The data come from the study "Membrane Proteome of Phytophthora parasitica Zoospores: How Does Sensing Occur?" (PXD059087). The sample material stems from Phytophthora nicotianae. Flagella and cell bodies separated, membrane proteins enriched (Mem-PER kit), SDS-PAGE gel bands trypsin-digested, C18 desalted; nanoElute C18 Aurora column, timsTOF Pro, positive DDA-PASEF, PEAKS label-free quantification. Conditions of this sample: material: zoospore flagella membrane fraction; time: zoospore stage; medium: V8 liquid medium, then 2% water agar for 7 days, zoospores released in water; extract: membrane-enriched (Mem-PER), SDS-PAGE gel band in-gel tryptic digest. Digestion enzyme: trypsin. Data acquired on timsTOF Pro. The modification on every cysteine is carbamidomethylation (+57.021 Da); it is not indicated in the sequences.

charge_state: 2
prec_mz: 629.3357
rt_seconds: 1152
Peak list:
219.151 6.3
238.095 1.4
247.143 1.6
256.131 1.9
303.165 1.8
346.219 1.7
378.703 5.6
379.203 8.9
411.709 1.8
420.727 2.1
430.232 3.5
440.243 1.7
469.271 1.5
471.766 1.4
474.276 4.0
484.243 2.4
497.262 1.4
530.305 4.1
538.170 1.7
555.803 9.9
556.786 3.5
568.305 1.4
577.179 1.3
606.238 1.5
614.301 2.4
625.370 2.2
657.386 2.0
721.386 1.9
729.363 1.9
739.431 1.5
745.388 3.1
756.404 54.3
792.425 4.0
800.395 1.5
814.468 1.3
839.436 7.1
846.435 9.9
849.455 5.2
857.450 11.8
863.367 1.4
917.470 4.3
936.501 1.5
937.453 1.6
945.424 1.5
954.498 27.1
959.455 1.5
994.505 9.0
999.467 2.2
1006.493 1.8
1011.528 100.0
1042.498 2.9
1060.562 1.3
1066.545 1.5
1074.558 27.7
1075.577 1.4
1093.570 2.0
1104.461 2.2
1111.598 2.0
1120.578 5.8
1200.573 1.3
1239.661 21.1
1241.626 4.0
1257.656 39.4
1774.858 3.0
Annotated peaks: 219.151 (a2+), 247.143 (b2+), 256.131 (int. GPT), 378.703 (y6++), 497.262 (y9-H2O++), 530.305 (y4+), 555.803 (y10++), 756.404 (y6+), 839.436 (y7-H2O+), 857.450 (y7+), 936.501 (y8-H2O+), 954.498 (y8+), 994.505 (y9-NH3+), 1011.528 (y9+), 1093.570 (y10-NH3+), 1257.656 (parent+)
Sequences that fit:
  FVGPTPENLQR (confident, 99%)
Molecular formula: C56H88N16O17
Calculated monoisotopic mass: 1256.6513 Da
Precursor error: +4.4 ppm
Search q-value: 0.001
Neutral mass: 1256.657 Da